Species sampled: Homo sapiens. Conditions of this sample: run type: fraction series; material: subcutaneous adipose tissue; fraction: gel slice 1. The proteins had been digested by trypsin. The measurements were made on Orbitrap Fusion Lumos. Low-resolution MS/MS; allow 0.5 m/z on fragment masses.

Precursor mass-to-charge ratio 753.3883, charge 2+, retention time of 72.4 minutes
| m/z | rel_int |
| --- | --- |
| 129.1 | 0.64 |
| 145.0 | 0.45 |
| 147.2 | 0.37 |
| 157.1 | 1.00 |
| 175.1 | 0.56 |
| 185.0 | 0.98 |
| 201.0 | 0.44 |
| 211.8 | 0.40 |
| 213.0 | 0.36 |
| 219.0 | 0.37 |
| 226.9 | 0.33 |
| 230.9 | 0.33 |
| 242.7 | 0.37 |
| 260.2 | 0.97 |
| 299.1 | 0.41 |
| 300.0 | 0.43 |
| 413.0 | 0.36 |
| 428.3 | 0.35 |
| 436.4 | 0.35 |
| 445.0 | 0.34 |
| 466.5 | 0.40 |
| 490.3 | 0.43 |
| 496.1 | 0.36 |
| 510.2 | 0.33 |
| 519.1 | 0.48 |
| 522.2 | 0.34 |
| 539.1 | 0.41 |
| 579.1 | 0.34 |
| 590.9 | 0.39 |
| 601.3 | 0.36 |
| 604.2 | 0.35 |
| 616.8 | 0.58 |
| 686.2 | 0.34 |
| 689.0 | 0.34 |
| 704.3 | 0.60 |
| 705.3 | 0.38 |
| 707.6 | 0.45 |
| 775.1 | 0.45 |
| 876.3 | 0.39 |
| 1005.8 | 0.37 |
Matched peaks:
129.1: y1-H2O+
147.2: y1+
157.1: a2+
185.0: b2+
260.2: y2+
704.3: y6+
775.1: y7+
876.3: y8+
Best match: ALTNTETATEVDIK
Reliability: 99%
Monoisotopic mass: 1504.7621 Da | Intensity explained: 30% | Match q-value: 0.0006 | Species: Homo sapiens | Measured neutral mass: 1504.762 Da